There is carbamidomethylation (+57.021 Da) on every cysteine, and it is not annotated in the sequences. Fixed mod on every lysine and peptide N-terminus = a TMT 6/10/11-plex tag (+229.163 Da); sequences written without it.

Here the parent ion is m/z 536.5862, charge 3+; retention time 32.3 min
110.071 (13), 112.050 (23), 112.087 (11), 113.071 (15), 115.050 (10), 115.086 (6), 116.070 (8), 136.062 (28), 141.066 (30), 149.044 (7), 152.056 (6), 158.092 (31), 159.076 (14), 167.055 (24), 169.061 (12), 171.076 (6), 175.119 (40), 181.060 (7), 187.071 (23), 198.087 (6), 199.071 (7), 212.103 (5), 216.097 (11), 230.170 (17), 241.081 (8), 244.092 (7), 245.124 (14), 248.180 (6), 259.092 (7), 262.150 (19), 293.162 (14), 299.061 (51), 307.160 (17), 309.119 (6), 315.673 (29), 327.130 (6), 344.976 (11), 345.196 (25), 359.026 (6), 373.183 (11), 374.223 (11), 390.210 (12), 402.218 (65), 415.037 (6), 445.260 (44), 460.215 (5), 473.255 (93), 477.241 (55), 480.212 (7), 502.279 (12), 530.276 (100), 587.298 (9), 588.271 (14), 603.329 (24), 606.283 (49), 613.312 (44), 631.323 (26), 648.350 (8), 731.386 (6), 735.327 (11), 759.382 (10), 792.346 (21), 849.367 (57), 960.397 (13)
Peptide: DGAGTQGGEESQSR
Match probability: 0.99
Molecular formula: C59[13C]4H103N20[15N]O28
Precursor mass error: -1.1 ppm
Explained intensity: 75%
Backbone bonds with an ion: 13 of 13
Order not shown by the fragments: none
Fragment annotation: {"imm(R-NH3)": 112.087, "GG internal": 115.050, "GT-H2O internal": 141.066, "y1-NH3": 158.092, "GT internal": 159.076, "GE-H2O internal": 169.061, "y1": 175.119, "GE internal": 187.071, "SQ-H2O internal": 198.087, "SQ internal": 216.097, "whole tag": 230.170, "EE-H2O internal": 241.081, "GGE internal": 244.092, "y2-NH3": 245.124, "EE internal": 259.092, "y2": 262.150, "b1": 345.196, "y3-NH3": 373.183, "a2": 374.223, "y3": 390.210, "b2": 402.218, "a3": 445.260, "y4-NH3": 460.215, "b3": 473.255, "y4": 477.241, "y9-H2O^2+": 480.212, "a4": 502.279, "b4": 530.276, "y5-H2O": 588.271, "a5": 603.329, "y5": 606.283, "b5-H2O": 613.312, "b5": 631.323, "a6": 731.386, "y6": 735.327, "b6": 759.382, "y7": 792.346, "y8": 849.367, "y9-NH3": 960.397}

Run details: The sample material stems from Homo sapiens. The sample: strain: MIA PaCa-2; material: cells. Digested with trypsin. Source instrument: Q Exactive.